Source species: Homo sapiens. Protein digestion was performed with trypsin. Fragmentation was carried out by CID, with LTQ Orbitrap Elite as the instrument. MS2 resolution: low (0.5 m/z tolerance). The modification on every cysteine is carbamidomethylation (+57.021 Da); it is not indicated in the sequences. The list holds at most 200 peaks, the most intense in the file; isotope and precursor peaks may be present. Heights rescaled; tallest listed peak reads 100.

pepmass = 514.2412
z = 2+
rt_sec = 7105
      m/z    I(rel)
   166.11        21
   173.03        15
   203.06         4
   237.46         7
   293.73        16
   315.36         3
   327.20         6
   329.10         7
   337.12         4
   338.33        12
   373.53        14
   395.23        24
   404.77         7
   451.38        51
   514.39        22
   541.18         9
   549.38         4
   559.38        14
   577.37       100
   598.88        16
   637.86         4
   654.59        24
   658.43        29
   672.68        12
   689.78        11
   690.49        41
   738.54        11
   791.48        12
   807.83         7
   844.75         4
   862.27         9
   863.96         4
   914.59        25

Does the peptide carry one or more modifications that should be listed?
No reportable modification.

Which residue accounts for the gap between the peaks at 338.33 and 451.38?
A difference of 113.05 is observed; it matches leucine or isoleucine (L/I), residue mass 113.08.

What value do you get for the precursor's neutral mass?
A neutral mass of 1026.468 Da follows from (m/z − 1.00728) × 2.

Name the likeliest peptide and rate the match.
DSSTWLTAF
Estimated probability: 99%

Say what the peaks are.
{"166.11": "y1", "338.33": "y3", "451.38": "y4", "738.54": "y6", "203.06": "b2", "577.37": "b5", "690.49": "b6", "791.48": "b7", "559.38": "b5-H2O", "549.38": "a5"}

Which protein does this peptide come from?
Complement C4-A (C4A, P0C0L4), residues 1073 to 1081.

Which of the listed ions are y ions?
y1, y3, y4 and y6.